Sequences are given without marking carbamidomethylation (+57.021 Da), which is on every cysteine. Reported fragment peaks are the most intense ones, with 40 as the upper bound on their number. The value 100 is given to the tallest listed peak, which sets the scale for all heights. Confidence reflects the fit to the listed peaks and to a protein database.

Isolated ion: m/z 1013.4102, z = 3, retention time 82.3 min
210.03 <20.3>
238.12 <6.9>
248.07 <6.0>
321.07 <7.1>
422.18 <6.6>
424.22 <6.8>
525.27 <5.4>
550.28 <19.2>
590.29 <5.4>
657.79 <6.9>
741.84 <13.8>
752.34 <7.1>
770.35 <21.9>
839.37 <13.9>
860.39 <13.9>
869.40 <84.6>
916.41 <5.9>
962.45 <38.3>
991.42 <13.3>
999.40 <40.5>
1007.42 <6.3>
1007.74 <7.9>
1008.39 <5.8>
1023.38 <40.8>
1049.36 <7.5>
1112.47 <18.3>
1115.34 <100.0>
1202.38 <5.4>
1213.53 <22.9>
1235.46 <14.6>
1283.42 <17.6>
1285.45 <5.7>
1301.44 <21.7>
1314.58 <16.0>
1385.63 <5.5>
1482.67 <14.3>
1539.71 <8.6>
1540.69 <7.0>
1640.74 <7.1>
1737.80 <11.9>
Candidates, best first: {"M(+15.99)DCCASR(+0.98)GCSVPTGPATTICSSDKSCR": 0.80}
Ion assignments: [(1115.34, "b9"), (869.40, "y16++"), (999.40, "y8"), (962.45, "y18++"), (1213.53, "y10"), (770.35, "y14++"), (1301.44, "b11"), (550.28, "y4"), (1112.47, "y9"), (1283.42, "b11-H2O"), (1314.58, "y11"), (1482.67, "y13"), (839.37, "y7"), (860.39, "y16-H2O++"), (741.84, "y13++"), (1737.80, "y16"), (1007.74, "precursor-NH3+++"), (752.34, "y6"), (1640.74, "y15"), (321.07, "internal CC"), (657.79, "y11++"), (424.22, "internal PTGPA"), (422.18, "y3"), (248.07, "internal CS"), (1202.38, "b10"), (525.27, "internal PTGPAT")]

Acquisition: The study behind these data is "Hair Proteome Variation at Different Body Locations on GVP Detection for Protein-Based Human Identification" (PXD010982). The sample was taken from Homo sapiens. The study examines how the hair proteome varies between body locations (head, arm, pubic) and whether this affects detection of genetically variant peptides used for protein-based human identification. Single one-inch hairs from three individuals, four replicate hairs per body location, were analysed by bottom-up proteomics, including one replicate set prepared by protein/DNA co-extraction. Sample details: material: hair. Peptides were produced with trypsin as the protease. Mass spectrometer: Q Exactive. Fragmentation method: HCD.